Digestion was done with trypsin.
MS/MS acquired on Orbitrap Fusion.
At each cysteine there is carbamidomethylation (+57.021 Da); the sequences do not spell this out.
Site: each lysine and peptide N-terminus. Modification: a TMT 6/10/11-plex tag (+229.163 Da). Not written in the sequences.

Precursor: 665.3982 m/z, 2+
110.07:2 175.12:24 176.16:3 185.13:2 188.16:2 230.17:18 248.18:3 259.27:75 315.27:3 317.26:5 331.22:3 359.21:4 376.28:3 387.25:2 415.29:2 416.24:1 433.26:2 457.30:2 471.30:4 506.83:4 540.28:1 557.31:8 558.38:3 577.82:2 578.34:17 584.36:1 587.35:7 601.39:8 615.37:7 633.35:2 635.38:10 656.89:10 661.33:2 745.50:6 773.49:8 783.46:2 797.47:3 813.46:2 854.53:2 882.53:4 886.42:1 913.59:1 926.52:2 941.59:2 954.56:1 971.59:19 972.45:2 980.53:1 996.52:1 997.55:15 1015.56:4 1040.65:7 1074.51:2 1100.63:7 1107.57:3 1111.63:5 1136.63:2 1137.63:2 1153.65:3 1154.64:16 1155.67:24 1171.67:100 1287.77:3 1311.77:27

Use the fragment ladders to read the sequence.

With a charge of 2+, the precursor at m/z 665.3982 amounts to 1328.782 Da as a neutral molecule.

y series | from C-terminus | start H2O + H+ (19.018):
y1 175.12: +156.10 = R
y? 557.31: +382.19 = unidentified residues
y? 971.59: +414.28 = maybe G + K(+229.16); order not shown
Interval from the last y ion to the full peptide (MH+): 358.20 = E with the terminal +229.16

Starting from a proton (1.007), the b series reads from the N-terminus:
b1 359.21: +358.20 = E with the terminal +229.16
b2 416.24: +57.03 = G
b3 773.49: +357.25 = K(+229.16)
b5 941.59: +168.10 = maybe A + P; order not shown
b6 1040.65: +99.06 = V
From the last b ion to the whole peptide (MH+ - H2O): 271.13 = maybe D + R; order not shown

Between the cleavages of b 1040.65 and y 175.12, by the precursor mass: 115.03 = D

These steps get as far as EGK[gap 168.10]VDR, leaving the gaps open.

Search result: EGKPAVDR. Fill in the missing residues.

168.10: PA, 168.090 by calculation
The peptide's calculated mass is 1328.782 Da.

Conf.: 99%
Peak labels:
ion	m/z
y1	175.12
y7	971.59
cleaved tag	230.17
b7++	578.34
precursor-NH3++	656.89
b3	773.49
y5	557.31
b6	1040.65
a3	745.50
b1	359.21
b5++	471.30
a1	331.22
b5	941.59
y7-NH3	954.56
b2	416.24
a5	913.59
y5-NH3	540.28